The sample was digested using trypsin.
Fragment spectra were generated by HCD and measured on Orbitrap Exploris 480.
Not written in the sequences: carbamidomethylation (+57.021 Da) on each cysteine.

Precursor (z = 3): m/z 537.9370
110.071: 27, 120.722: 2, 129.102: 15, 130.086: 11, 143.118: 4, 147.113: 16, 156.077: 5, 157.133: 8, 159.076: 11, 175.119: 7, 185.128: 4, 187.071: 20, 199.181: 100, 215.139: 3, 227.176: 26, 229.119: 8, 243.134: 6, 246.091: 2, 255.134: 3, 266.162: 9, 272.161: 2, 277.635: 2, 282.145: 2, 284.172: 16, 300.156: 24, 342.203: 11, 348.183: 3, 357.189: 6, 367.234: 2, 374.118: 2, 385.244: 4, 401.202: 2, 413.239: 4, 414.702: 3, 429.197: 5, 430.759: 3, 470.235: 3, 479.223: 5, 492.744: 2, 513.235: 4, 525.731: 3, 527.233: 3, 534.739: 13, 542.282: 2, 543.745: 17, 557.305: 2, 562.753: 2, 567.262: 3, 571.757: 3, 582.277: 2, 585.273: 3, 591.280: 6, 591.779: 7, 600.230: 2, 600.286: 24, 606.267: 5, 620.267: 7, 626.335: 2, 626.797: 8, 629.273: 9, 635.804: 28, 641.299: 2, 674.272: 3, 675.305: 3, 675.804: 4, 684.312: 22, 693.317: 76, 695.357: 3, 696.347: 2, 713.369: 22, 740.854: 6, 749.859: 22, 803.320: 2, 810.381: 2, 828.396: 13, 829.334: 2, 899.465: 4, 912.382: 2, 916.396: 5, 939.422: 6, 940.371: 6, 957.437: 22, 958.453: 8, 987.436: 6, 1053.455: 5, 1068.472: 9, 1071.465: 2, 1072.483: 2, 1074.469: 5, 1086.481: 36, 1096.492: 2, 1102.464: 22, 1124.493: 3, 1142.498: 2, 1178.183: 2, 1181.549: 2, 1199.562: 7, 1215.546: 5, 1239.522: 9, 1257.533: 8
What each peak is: 147.11 (y1 +K), 284.17 (y2 +H), 470.24 (y4 +GE), 626.34 (y5 +R), 713.37 (y6 +S), 357.19 (y6++), 828.40 (y7 +D), 414.70 (y7++), 957.44 (y8 +E), 479.22 (y8++), 1086.48 (y9 +E), 543.75 (y9++), 1199.56 (y10 +L), 600.29 (y10++), 635.80 (y11++ +A), 693.32 (y12++ +D), 749.86 (y13++ +L), 227.18 (b2 +LL), 342.20 (b3 +D), 413.24 (b4 +A), 129.10 (y1-H2O), 130.09 (y1-NH3), 266.16 (y2-H2O), 695.36 (y6-H2O), 696.35 (y6-NH3), 348.18 (y6-H2O++), 810.38 (y7-H2O), 939.42 (y8-H2O), 1068.47 (y9-H2O), 534.74 (y9-H2O++), 1181.55 (y10-H2O), 591.28 (y10-H2O++), 626.80 (y11-H2O++), 684.31 (y12-H2O++), 740.85 (y13-H2O++), 199.18 (a2), 385.24 (a4), 157.13 (int. AL-CO), 159.08 (int. DA-CO), 185.13 (int. AL), 187.07 (int. DA), 215.14 (int. LE-CO), 229.12 (int. LD), 243.13 (int. LE), 300.16 (int. LDA), 374.12 (int. EED), 429.20 (int. DALE), 110.07 (Imm-H), 591.78 (y10-H2O++ M+1)
Peptide call: LLDALEEDSRGEHK (confidence 99%)
Elemental formula: C67H110N20O26
Precursor mass error: -0.5 ppm
Matched intensity: 78%
Precursor neutral mass: 1610.789 Da